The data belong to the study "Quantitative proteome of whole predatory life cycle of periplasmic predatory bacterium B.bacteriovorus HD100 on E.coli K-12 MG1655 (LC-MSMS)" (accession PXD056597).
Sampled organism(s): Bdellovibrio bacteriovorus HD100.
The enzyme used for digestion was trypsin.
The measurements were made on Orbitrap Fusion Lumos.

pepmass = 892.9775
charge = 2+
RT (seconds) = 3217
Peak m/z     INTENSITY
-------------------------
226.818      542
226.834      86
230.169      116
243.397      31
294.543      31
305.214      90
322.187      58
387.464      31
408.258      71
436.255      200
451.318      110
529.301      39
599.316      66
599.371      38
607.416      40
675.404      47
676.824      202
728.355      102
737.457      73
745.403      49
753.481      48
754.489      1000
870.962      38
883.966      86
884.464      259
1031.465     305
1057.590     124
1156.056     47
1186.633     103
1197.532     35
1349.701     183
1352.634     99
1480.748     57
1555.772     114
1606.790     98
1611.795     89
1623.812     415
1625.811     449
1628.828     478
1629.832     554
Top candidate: (+304.21)-MYETSDFRK(+304.21)
Reliability: 99%
Modifications: a TMTpro tag on the N-terminus and a TMTpro tag on K9
Formula: C67[13C]14H127N15[15N]4O23S
Precursor mass error: -1.1 ppm
Explained intensity: 43%
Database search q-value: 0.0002
Protein: Elongation factor P (efp, Q6MKB4)
Location: 1-9
Taxon: Bdellovibrio bacteriovorus
Stretches of unproven order: T4-D6
Fragment assignments:
- 305.214: intact tag
- 408.258: a1
- 436.255: b1
- 451.318: y1
- 529.301: y6^2
- 599.316: b2
- 607.416: y2
- 728.355: b3
- 737.457: y3-NH3
- 754.489: y3
- 883.966: precursor-H2O^2
- 884.464: precursor-NH3^2
- 1031.465: b6
- 1057.590: y6
- 1186.633: y7
- 1349.701: y8